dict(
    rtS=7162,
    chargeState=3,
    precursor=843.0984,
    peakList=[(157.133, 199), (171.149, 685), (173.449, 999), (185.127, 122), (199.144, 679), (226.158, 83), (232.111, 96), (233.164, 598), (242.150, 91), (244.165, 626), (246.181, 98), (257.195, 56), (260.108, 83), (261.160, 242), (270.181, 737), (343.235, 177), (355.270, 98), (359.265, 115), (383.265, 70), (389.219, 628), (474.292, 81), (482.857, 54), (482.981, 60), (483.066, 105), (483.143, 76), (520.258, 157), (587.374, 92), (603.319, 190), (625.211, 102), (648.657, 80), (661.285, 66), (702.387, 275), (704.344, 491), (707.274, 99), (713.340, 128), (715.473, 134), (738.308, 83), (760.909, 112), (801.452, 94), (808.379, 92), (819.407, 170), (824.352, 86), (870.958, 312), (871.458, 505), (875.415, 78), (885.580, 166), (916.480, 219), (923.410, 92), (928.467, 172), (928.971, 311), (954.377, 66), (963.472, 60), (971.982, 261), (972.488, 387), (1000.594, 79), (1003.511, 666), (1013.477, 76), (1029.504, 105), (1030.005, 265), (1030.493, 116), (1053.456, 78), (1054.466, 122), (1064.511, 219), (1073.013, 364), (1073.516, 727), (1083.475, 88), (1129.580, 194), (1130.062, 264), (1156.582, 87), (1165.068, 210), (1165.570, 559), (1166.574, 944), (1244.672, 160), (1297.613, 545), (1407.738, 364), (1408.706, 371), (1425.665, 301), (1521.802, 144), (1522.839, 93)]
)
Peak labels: 246.181 y2, 359.265 y3, 474.292 y4, 587.374 y5, 715.473 y6, 885.580 y8, 1000.594 y9, 1244.672 y11, 1407.738 y12, 760.909 y13^2, 870.958 y15^2, 928.467 y16^2, 971.982 y17^2, 1029.504 y18^2, 1073.013 y19^2, 1165.068 y21^2, 199.144 b2, 270.181 b3, 383.265 b4, 963.472 y17-NH3^2, 1064.511 y19-NH3^2, 171.149 a2, 355.270 a4, 871.458 y15^2 M+1, 928.971 y16^2 M+1, 972.488 y17^2 M+1, 1073.516 y19^2 M+1, 1165.570 y21^2 M+1
Assignment: VVALSDSN[+0.9840]GYIYDEDGIKLDIVK
Estimated probability: 0.95
Precursor mass error: -0.3 ppm
Explained intensity: 41%
Backbone bonds with an ion: 17 of 22
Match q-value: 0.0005
Protein match: Glutamate dehydrogenase (ABID13_005335, A0A3E2V723)
Neutral mass: 2526.273 Da

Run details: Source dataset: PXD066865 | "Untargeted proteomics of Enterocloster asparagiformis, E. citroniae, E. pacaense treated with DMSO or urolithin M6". The sample: material: cell lysate; treatment: vehicle (DMSO); time: 4 h. The protein sample was treated with trypsin for digestion. For these measurements the instrument was Orbitrap Fusion.